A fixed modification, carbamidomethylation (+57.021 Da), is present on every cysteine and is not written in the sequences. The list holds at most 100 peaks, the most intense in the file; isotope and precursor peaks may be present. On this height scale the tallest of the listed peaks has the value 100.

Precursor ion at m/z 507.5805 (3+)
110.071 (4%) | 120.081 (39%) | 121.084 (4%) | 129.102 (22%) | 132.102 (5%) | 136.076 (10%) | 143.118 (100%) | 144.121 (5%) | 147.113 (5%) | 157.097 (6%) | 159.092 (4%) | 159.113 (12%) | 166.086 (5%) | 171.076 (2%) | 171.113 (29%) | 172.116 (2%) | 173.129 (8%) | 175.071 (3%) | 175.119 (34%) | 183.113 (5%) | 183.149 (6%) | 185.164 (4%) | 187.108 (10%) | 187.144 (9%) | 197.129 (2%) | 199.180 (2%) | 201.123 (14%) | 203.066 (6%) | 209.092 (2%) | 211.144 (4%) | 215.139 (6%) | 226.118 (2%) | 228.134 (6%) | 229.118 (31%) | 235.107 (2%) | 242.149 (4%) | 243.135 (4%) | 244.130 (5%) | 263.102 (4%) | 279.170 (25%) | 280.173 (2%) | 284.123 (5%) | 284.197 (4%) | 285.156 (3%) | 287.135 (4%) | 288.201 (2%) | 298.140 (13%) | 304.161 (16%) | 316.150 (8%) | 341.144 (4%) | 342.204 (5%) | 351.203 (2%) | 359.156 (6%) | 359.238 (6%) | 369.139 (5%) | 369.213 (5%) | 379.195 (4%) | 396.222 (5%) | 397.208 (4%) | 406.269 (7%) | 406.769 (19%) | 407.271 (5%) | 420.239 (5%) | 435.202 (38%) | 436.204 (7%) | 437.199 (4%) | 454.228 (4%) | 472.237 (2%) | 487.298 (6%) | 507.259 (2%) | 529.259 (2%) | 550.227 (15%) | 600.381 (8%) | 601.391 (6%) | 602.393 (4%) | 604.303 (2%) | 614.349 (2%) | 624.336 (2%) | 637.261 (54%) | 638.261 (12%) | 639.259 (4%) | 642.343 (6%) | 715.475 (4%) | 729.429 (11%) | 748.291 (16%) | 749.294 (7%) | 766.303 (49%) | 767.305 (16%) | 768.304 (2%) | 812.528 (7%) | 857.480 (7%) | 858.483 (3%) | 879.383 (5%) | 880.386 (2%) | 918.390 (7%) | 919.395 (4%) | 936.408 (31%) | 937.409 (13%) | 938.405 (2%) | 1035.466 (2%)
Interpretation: GILDSVGIESDMER
P(correct): 99%
Modifications: none | Chemical formula: C62H105N17O25S | Calculated monoisotopic mass: 1519.7188 Da | Bond coverage: 11 of 13 | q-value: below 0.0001 | Protein match: Large ribosomal subunit protein P2 (NEMVEDRAFT_v1g160310, A7RLY2) | Residues: 25-38 | Residues whose order the peaks leave open: G1-I2, D4-S5
Explained peaks: 175.119: y_1 | 304.161: y_2 | 435.202: y_3 | 550.227: y_4 | 637.261: y_5 | 766.303: y_6 | 879.383: y_7 | 936.408: y_8 | 1035.466: y_9 | 171.113: b_2 | 284.197: b_3 | 642.343: b_7 | 287.135: y_2-NH3 | 748.291: y_6-H2O | 918.390: y_8-H2O | 624.336: b_7-H2O | 143.118: a_2 | 614.349: a_7 | 129.102: VG-CO internal | 157.097: VG internal | 159.113: SV-CO internal | 175.071: DS-CO internal | 187.108: SV internal | 201.123: LD-CO internal | 203.066: DS internal | 215.139: IE-CO internal | 226.118: SVG-H2O internal | 229.118: LD internal | 243.135: IE internal | 244.130: SVG internal | 298.140: LDS-H2O internal | 316.150: LDS internal | 342.204: ILD internal | 359.156: DSVG internal | 144.121: a_2 M+1 | 172.116: b_2 M+1 | 436.204: y_3 M+1 | 638.261: y_5 M+1 | 639.259: y_5 M+2 | 749.294: y_6-H2O M+1 | 767.305: y_6 M+1 | 768.304: y_6 M+2 | 880.386: y_7 M+1 | 919.395: y_8-H2O M+1 | 937.409: y_8 M+1 | 938.405: y_8 M+2

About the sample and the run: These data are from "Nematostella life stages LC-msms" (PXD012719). Species: Nematostella vectensis. Protease: trypsin. Data were collected with HCD fragmentation on Q Exactive.